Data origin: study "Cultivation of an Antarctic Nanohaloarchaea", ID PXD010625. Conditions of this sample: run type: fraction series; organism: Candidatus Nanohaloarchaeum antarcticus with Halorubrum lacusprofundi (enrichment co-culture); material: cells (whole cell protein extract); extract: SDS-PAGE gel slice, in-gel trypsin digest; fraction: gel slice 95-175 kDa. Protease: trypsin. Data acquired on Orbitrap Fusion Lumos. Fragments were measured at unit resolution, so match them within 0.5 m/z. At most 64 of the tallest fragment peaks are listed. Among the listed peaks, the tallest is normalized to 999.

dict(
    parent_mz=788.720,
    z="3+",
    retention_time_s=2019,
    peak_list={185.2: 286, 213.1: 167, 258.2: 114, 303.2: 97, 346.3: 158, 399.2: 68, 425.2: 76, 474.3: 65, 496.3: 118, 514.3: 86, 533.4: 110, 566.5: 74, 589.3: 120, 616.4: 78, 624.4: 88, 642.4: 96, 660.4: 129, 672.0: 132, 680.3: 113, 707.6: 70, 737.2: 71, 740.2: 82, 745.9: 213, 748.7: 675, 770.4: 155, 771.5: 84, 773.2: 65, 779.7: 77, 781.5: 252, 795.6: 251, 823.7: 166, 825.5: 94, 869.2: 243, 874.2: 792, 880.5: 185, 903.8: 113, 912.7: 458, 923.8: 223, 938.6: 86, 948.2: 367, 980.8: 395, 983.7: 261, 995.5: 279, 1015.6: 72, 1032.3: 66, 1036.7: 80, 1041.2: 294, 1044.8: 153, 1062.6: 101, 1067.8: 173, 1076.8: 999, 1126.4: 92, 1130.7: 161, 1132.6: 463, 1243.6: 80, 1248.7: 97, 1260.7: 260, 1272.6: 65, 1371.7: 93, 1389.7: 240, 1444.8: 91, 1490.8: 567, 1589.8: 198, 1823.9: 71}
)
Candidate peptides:
1) LVADAASFVTEQHDVTFGETAR (confident, 99%)
Mods: none; Monoisotopic mass: 2363.1394 Da; Share of listed intensity explained: 56%; Backbone bonds with an ion: 17 of 21; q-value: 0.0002; Observed mass: 2363.138 Da; Order taken from the database: G18-R22
Peak annotations: 1076.8 (y20^2+), 1490.8 (y13), 1132.6 (y10), 912.7 (y16^2+), 948.2 (y17^2+), 1041.2 (y19^2+), 185.2 (a2), 995.5 (y9), 983.7 (y18^2+), 1260.7 (y11), 781.5 (y7), 795.6 (y14^2+), 869.2 (y15^2+), 1389.7 (y12), 745.9 (y13^2+), 1589.8 (y14), 880.5 (y8), 1067.8 (y20-18^2+), 213.1 (b2), 680.3 (y6), 533.4 (y5), 1371.7 (y12-18), 1126.4 (y21^2+), 1243.6 (y11-17), 1823.9 (y16), 399.2 (b4), 1032.3 (y19-18^2+)